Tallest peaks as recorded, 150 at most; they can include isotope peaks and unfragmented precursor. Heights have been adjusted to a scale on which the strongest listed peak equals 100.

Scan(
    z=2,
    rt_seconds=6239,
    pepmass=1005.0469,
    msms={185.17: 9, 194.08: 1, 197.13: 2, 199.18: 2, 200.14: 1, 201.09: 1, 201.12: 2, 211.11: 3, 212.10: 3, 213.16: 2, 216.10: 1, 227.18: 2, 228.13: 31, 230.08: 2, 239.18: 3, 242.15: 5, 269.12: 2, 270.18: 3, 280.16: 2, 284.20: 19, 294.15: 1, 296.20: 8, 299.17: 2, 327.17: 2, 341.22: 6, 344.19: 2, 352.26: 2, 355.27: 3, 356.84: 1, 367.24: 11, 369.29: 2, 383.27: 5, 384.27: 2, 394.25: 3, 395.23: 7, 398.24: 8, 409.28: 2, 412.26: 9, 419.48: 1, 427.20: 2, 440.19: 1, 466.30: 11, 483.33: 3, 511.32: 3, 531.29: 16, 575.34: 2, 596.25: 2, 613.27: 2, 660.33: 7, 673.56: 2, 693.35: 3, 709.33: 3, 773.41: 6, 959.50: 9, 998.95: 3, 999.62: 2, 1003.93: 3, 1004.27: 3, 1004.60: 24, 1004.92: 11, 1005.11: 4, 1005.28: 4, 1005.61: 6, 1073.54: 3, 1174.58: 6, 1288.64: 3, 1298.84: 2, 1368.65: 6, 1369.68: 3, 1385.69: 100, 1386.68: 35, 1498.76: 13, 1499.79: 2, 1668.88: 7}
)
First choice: VQIGLLPNTNWLEGAVER (firm, 99%)
Molecular formula: C90H145N25O27
Calculated monoisotopic mass: 2008.0742 Da
Mass error: +2.5 ppm
Measured neutral mass: 2008.079 Da
Matched peaks:
- LL-CO internal, 199.18
- a2, 200.14
- b2-NH3, 211.11
- PN internal, 212.10
- NT internal, 216.10
- LL internal, 227.18
- b2, 228.13
- QI internal, 242.15
- IGL internal, 284.20
- QIG internal, 299.17
- b3, 341.22
- b4, 398.24
- QIGL internal, 412.26
- PNTN internal, 427.20
- a5, 483.33
- b5, 511.32
- y5, 531.29
- PNTNW internal, 613.27
- y6, 660.33
- y12++, 693.35
- y7, 773.41
- y8, 959.50
- y9, 1073.54
- y10, 1174.58
- y11, 1288.64
- y12-NH3, 1368.65
- y12, 1385.69
- y12 isotope, 1386.68
- y13, 1498.76
- y15, 1668.88

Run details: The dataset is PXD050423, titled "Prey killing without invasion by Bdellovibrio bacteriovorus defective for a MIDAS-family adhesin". Sample conditions: organism: Escherichia coli prey with Bdellovibrio bacteriovorus predator; strain: B. bacteriovorus HD100 Δbd0875 on E. coli S17-1; material: empty bdelloplasts enriched by Percoll gradient; genotype: predator deletion of bd0875 (MIDAS adhesin). Cleavage enzyme: trypsin. Fragmentation by HCD; spectra measured on Q Exactive.